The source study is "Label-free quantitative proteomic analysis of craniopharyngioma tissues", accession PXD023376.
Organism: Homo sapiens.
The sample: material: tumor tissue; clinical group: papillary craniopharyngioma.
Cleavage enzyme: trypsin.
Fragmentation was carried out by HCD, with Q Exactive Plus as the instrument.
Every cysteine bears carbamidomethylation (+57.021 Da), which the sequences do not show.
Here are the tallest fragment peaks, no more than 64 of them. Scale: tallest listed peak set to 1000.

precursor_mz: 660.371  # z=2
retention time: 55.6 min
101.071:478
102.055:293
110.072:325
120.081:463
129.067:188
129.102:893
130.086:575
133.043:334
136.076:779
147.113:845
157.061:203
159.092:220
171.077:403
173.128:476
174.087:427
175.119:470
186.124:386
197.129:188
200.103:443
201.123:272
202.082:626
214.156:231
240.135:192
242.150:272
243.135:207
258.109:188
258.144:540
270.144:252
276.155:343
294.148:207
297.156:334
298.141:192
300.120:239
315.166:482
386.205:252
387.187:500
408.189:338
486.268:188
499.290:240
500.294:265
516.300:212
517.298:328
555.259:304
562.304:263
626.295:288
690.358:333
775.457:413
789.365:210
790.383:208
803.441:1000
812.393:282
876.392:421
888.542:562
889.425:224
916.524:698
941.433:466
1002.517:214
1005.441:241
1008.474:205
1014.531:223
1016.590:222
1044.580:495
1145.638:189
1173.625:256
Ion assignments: 101.071: immonium Q | 102.055: immonium E | 120.081: immonium F | 129.102: y1-18 | 130.086: y1-17 | 147.113: y1 | 258.144: y2-18 | 276.155: y2 | 386.205: y3-18 | 387.187: y3-17 | 486.268: b4 | 499.290: y4-18 | 517.298: y4 | 690.358: b6 | 803.441: b7 | 916.524: b8 | 1016.590: a9 | 1044.580: b9 | 1145.638: a10 | 1173.625: b10
Suggested sequence: RLSEFGLIQEK (confidence 99%)
Mods: none
Intensity explained: 40%
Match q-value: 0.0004
Species: Homo sapiens
Precursor neutral mass: 1318.727 Da
Residues the ladder does not order: R1-E4, F5-G6